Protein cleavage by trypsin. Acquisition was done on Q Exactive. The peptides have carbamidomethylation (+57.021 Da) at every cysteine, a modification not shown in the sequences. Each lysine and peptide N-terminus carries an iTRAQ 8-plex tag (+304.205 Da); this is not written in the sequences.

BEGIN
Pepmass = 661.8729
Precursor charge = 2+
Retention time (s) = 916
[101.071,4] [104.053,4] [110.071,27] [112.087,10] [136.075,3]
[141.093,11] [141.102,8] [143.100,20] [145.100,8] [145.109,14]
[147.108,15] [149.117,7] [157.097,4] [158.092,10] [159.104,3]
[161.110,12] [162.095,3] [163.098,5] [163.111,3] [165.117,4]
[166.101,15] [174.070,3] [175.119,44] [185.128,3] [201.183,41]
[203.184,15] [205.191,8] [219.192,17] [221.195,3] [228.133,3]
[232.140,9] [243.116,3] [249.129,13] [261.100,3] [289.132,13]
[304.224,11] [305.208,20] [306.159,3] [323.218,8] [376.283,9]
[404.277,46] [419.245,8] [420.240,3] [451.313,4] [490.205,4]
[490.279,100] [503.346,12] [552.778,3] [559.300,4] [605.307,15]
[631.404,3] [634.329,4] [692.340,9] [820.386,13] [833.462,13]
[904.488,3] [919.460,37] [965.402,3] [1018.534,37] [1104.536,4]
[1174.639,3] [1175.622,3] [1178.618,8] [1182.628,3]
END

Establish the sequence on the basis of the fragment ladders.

Neutral mass 1321.731 Da (precursor m/z 661.8729, 2+).

y ladder, starting at 19.018 for water plus a proton, read from the C-terminus:
y1 175.119: +156.101 = R
y2 306.159: +131.040 = M
y3 419.245: +113.086 = L/I
y4 490.279: +71.034 = A
y5 605.307: +115.028 = maybe D
y6 692.340: +87.033 = S
y7 820.386: +128.046 = Q
y8 919.460: +99.074 = V
MH+ - last y ion: 403.28 = V with the terminal +304.21

b series | from N-terminus | start H+ (1.007):
b1 404.277: +403.270 = V with the terminal +304.21
b2 503.346: +99.069 = V
b3 631.404: +128.058 = Q
b5 833.462: +202.058 = a gap consistent with A + M, or D + S
b6 904.488: +71.026 = A
Whole peptide (MH+, less water) minus the last b ion: 400.24 = a gap that this step does not resolve

These steps get as far as VVQS<115.028>ALMR, leaving the gaps open. Mass does not tell L from I, so L stands for either.

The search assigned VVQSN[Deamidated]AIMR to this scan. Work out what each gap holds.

Gap 115.028 -> N[Deamidated] (115.027)
Its calculated mass is 1321.733 Da, and the precursor gives 1321.731.

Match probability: 99%
Explained peaks:
y(4) 490.279
b(1) 404.277
y(1) 175.119
y(8) 919.460
y(5) 605.307
b(5) 833.462
y(2)-NH3 289.132
y(7) 820.386
b(2) 503.346
Imm-R-NH3 112.087
y(1)-NH3 158.092
a(1) 376.283
y(6) 692.340
y(3) 419.245
Imm-M 104.053
Imm-Q 101.071
b(3) 631.404
b(6) 904.488
VQ internal 228.133
y(2) 306.159
AI internal 185.128